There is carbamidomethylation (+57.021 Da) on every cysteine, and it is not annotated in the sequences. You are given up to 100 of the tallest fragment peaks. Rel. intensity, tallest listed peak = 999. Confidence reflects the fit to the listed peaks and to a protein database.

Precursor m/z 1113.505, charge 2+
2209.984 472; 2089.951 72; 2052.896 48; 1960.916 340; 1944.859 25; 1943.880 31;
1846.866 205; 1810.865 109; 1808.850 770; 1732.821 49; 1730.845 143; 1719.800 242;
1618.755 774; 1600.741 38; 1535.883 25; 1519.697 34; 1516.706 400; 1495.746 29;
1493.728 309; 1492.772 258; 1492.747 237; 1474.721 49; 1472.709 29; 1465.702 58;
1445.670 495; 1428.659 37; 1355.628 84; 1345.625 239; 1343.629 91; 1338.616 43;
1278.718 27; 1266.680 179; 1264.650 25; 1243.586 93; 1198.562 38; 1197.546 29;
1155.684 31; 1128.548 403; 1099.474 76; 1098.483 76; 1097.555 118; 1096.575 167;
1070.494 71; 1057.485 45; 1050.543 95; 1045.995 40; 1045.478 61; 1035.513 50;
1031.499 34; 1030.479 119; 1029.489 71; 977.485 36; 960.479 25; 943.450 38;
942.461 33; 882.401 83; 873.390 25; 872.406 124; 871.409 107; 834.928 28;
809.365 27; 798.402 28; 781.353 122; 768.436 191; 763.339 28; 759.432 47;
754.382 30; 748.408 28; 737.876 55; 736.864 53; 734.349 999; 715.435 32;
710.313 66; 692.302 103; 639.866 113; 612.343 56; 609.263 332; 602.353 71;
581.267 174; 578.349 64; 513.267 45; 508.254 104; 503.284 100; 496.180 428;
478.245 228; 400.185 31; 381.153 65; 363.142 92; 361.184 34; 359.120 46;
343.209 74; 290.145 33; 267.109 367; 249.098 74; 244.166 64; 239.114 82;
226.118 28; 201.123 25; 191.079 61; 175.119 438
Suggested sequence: HENDITATTDVSAHPEFADR (prob. 99%)
PTMs: none
Formula: C93H140N28O36
Matched intensity: 43%
Protein: glycerophosphodiester phosphodiesterase (glpQ3, A0ABY3ZBL2)
Order not shown by the fragments: H1-E2, S12-A13, P15-E16
Assigned peaks: 175.119 [y1]; 239.114 [a2]; 249.098 [b2-H2O]; 267.109 [b2]; 290.145 [y2]; 359.120 [int(END)]; 361.184 [y3]; 363.142 [b3-H2O]; 381.153 [b3]; 496.180 [b4]; 508.254 [y4]; 581.267 [a5]; 609.263 [b5]; 692.302 [b6-H2O]; 710.313 [b6]; 734.349 [y6]; 763.339 [b7-H2O]; 781.353 [b7]; 871.409 [y7]; 882.401 [b8]; 1029.489 [y9]; 1098.483 [b10]; 1128.548 [y10]; 1197.546 [b11]; 1243.586 [y11]; 1355.628 [b13]; 1428.659 [y13-NH3]; 1445.670 [y13]; 1516.706 [y14]; 1600.741 [y15-NH3]; 1730.845 [y16]

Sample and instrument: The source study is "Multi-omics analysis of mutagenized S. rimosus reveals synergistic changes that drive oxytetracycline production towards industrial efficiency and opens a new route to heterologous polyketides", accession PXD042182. The sample was obtained from Streptomyces rimosus subsp. rimosus. Recorded for this sample: material: cells. Enzymatic digestion was performed using trypsin. What were the spectra measured on? Q Exactive HF. These are deconvoluted peaks, so an ion of higher charge, the precursor included, can appear at its 1+ m/z.